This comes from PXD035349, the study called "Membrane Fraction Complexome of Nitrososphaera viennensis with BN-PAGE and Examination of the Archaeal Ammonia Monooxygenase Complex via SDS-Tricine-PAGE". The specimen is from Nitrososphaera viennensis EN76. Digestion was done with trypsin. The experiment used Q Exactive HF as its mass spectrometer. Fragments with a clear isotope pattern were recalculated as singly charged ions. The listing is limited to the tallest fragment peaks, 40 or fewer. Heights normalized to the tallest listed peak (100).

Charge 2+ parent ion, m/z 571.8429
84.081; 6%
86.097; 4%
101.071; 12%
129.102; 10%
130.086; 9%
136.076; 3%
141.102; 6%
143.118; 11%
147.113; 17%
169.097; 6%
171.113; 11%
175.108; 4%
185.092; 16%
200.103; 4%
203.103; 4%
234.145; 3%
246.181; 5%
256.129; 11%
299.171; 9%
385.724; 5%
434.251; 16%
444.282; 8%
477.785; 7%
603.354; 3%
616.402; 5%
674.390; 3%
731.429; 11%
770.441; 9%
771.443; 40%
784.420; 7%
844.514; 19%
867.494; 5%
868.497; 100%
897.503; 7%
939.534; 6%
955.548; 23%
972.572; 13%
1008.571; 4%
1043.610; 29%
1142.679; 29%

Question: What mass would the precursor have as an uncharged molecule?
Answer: Mass (neutral) 1141.671 Da, computed as (m/z − 1.00728) × 2.

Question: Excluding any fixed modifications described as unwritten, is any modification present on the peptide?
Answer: The answer is no.

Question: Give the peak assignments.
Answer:
147.11 y1 +K
246.18 y2 +V
616.40 y5 +KEI
731.43 y6 +D
844.51 y7 +L
972.57 y8 +Q
1043.61 y9 +A
171.11 b2 +VA
299.17 b3 +Q
784.42 b7
897.50 b8 +I
129.10 y1-H2O
130.09 y1-NH3
955.55 y8-NH3
477.79 y8-H2O^2
143.12 a2
1142.68 parent
84.08 immonium K-NH3
86.10 immonium L/I
101.07 immonium Q

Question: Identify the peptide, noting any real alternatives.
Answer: VAQLDKEIVK (prob. 99%)

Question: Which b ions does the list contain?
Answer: b2, b3, b7 and b8.